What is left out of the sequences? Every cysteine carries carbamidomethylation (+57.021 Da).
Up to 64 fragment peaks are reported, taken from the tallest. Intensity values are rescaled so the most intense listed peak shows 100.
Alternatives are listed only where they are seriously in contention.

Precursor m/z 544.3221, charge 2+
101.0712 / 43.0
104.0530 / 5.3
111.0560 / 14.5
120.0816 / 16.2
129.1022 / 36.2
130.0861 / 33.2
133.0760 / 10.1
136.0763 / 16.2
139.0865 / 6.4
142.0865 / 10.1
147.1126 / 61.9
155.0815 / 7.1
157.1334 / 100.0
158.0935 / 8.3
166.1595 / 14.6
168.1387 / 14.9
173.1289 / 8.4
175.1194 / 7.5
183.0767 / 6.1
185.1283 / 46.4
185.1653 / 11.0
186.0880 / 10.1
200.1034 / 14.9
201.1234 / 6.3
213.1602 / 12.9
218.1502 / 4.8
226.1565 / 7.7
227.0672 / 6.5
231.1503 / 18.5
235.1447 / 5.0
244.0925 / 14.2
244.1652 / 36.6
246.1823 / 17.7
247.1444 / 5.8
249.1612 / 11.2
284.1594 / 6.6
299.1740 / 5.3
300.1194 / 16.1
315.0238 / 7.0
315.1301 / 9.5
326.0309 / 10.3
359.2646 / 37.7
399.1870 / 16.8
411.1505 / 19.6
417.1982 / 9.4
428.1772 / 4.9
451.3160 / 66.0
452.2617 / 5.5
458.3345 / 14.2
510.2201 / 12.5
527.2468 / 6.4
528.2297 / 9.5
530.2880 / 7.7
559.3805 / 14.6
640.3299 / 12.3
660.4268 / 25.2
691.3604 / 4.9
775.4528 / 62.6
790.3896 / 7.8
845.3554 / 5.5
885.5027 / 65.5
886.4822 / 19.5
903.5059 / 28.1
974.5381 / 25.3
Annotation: 147.1126 (y1 +K); 246.1823 (y2 +V); 359.2646 (y3 +L); 458.3345 (y4 +V); 559.3805 (y5 +T); 660.4268 (y6 +T); 775.4528 (y7 +D); 903.5059 (y8 +Q); 452.2617 (y8++); 974.5381 (y9 +A); 185.1283 (b2 +LA); 129.1022 (y1-H2O); 130.0861 (y1-NH3); 885.5027 (y8-H2O); 886.4822 (y8-NH3); 157.1334 (a2); 173.1289 (internal TV-CO); 185.1653 (internal VL-CO); 200.1034 (internal AQ); 201.1234 (internal TV); 213.1602 (internal VL); 244.0925 (internal QD); 315.1301 (internal AQD); 417.1982 (internal DTTV); 101.0712 (immonium Q)
Candidate: LAQDTTVLVK
Confidence: confident
Lower-ranked matches: none in contention
PTMs: none; Formula: C48H86N12O16; Cleavages seen: 9 of 9; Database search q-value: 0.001; Protein match: Actin-related protein 2 (DASC09_033370, A0AAV5QMI6); Location: 231-240; Measured neutral mass: 1086.630 Da

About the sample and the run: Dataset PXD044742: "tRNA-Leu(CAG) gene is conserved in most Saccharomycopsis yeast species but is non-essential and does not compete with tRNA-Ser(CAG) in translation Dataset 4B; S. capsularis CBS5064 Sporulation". Source organism: Saccharomycopsis capsularis. The sample: strain: CBS 5064; material: cells; treatment: sporulation conditions; medium: YM agar; time: 24 days at 25 °C. Proteins were digested with trypsin. Instrument of acquisition: Q Exactive. The peak lists were processed by MaxQuant, which moves fragments of known charge to their 1+ m/z.